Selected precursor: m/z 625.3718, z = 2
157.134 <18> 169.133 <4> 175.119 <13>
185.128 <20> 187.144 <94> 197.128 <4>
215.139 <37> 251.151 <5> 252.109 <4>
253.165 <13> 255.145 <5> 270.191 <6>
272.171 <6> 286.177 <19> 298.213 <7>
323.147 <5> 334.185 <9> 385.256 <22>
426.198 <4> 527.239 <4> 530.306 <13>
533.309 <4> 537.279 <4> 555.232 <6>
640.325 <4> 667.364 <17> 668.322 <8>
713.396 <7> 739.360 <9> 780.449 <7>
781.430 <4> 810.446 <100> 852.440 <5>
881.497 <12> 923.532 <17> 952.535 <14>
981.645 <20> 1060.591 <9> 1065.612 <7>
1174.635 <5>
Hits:
1. ALLATLHGLANR (very high, 99%)
Molecular formula: C55H96N18O15; Theoretical neutral mass: 1248.7303 Da; Matched intensity: 28%; Backbone bonds with an ion: 7 of 11; Precursor neutral mass: 1248.729 Da; Specificity: one end was not made by the enzyme; Residues whose order the peaks leave open: A1-L2, G8-N11
What each peak is:
157.134 <18> [a(2)] 169.133 <4> [?] 175.119 <13> [y(1)]
185.128 <20> [b(2)] 187.144 <94> [?] 197.128 <4> [?]
215.139 <37> [?] 251.151 <5> [?] 252.109 <4> [?]
253.165 <13> [?] 255.145 <5> [?] 270.191 <6> [?]
272.171 <6> [?] 286.177 <19> [internal-LAT] 298.213 <7> [b(3)]
323.147 <5> [?] 334.185 <9> [y(6)^2+] 385.256 <22> [?]
426.198 <4> [?] 527.239 <4> [?] 530.306 <13> [y(5)]
533.309 <4> [y(10)^2+] 537.279 <4> [?] 555.232 <6> [?]
640.325 <4> [?] 667.364 <17> [y(6)] 668.322 <8> [?]
713.396 <7> [?] 739.360 <9> [?] 780.449 <7> [y(7)]
781.430 <4> [?] 810.446 <100> [?] 852.440 <5> [?]
881.497 <12> [y(8)] 923.532 <17> [?] 952.535 <14> [y(9)]
981.645 <20> [?] 1060.591 <9> [?] 1065.612 <7> [y(10)]
1174.635 <5> [?]

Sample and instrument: The sample was obtained from Cupriavidus metallidurans CH34. Digestion: trypsin. MS2 spectra: HCD, acquired on Orbitrap Exploris 480.